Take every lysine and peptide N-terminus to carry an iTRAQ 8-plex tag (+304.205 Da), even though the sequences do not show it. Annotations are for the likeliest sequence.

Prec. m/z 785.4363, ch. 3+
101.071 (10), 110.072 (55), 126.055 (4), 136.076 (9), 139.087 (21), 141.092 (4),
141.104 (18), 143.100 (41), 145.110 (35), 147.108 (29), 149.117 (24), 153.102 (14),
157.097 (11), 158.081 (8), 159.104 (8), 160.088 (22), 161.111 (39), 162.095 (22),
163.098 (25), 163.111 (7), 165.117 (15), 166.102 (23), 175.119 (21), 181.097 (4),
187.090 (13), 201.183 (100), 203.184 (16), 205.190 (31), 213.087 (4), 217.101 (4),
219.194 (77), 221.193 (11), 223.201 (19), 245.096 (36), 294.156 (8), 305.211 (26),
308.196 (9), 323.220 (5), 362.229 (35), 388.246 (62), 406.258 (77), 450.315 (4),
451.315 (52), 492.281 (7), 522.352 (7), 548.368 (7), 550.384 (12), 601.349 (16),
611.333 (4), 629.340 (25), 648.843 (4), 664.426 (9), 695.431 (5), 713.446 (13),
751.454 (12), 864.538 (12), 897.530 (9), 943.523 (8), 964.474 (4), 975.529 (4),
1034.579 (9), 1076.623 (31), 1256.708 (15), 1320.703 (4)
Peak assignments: 451.315 -> y1; 550.384 -> y2; 664.426 -> y3; 751.454 -> y4; 864.538 -> y5; 1076.623 -> y7; 1320.703 -> y9; 406.258 -> b1; 713.446 -> b4; 897.530 -> b6; 1034.579 -> b7; 1256.708 -> y9-CH4SO; 695.431 -> b4-H2O; 308.196 -> PPL internal; 492.281 -> PPLPS internal; 629.340 -> PPLPSH internal; 110.072 -> imm H; 305.211 -> whole tag
Proposed peptide: TPPLPSHPM[Oxidation]PDLSNVK
Estimated probability: 0.99
Mods: oxidation on M9; Monoisotopic mass: 2353.2925 Da; Cleavages seen: 10 of 15; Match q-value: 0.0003; Measured neutral mass: 2353.287 Da

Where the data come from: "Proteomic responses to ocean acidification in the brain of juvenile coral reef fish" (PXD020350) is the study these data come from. The material is from Acanthochromis polyacanthus. The sample: material: whole brain; time: juvenile, 5 weeks old; extract: protein, tryptic peptides, SCX fractionated; mixed channels: control and elevated CO2 (short-term, long-term, inter-generational) for sensitive and tolerant parental phenotypes. The proteins had been digested by trypsin. The experiment used Q Exactive HF as its mass spectrometer.